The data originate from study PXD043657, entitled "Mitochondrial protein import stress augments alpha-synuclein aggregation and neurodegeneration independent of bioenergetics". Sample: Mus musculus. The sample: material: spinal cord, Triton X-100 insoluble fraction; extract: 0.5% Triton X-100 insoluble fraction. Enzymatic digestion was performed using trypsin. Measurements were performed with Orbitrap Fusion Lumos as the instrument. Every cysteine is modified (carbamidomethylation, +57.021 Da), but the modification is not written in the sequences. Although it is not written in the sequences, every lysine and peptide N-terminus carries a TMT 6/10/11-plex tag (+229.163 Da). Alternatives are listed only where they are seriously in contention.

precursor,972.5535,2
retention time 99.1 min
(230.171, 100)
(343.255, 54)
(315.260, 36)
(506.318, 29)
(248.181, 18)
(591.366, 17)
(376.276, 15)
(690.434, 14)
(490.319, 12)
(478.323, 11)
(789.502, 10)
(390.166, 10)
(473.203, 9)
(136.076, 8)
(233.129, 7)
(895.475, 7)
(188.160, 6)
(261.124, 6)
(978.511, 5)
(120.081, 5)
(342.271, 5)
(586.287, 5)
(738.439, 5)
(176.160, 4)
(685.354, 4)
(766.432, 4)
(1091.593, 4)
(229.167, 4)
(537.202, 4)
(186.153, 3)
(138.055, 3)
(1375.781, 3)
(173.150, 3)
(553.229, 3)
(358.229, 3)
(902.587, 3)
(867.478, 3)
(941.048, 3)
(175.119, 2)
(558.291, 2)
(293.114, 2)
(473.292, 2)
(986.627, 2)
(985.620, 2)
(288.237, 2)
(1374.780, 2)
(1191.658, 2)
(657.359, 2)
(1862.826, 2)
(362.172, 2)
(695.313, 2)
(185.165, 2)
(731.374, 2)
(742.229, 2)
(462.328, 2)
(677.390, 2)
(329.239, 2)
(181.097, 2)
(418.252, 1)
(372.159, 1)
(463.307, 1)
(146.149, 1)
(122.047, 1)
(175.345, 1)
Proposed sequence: IYPYEM(ox)LVVTNK
Assignment confidence: almost certain
Theoretical neutral mass: 1943.0844 Da
Backbone bonds with an ion: 10 of 11
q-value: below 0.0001
Protein match: Dematin (Dmtn, Q9WV69)
Explained peaks:
(230.171, 100) = whole tag
(343.255, 54) = b1
(315.260, 36) = a1
(506.318, 29) = b2
(248.181, 18) = unassigned
(591.366, 17) = y3
(376.276, 15) = y1
(690.434, 14) = y4
(490.319, 12) = y2
(478.323, 11) = a2
(789.502, 10) = y5
(390.166, 10) = internal PYE
(473.203, 9) = unassigned
(136.076, 8) = imm Y
(233.129, 7) = internal YP-CO
(895.475, 7) = b5
(188.160, 6) = unassigned
(261.124, 6) = internal YP
(978.511, 5) = b6-CH4SO
(120.081, 5) = unassigned
(342.271, 5) = unassigned
(586.287, 5) = unassigned
(738.439, 5) = a4
(176.160, 4) = unassigned
(685.354, 4) = unassigned
(766.432, 4) = b4
(1091.593, 4) = b7-CH4SO
(229.167, 4) = unassigned
(537.202, 4) = internal PYEM(ox)
(186.153, 3) = unassigned
(138.055, 3) = unassigned
(1375.781, 3) = unassigned
(173.150, 3) = unassigned
(553.229, 3) = internal YPYE
(358.229, 3) = unassigned
(902.587, 3) = y6
(867.478, 3) = a5
(941.048, 3) = unassigned
(175.119, 2) = unassigned
(558.291, 2) = unassigned
(293.114, 2) = internal YE
(473.292, 2) = y2-NH3
(986.627, 2) = y7-CH4SO isotope
(985.620, 2) = y7-CH4SO
(288.237, 2) = unassigned
(1374.780, 2) = y10-CH4SO
(1191.658, 2) = unassigned
(657.359, 2) = unassigned
(1862.826, 2) = unassigned
(362.172, 2) = unassigned
(695.313, 2) = unassigned
(185.165, 2) = unassigned
(731.374, 2) = unassigned
(742.229, 2) = unassigned
(462.328, 2) = unassigned
(677.390, 2) = unassigned
(329.239, 2) = unassigned
(181.097, 2) = unassigned
(418.252, 1) = unassigned
(372.159, 1) = unassigned
(463.307, 1) = unassigned
(146.149, 1) = unassigned
(122.047, 1) = unassigned
(175.345, 1) = unassigned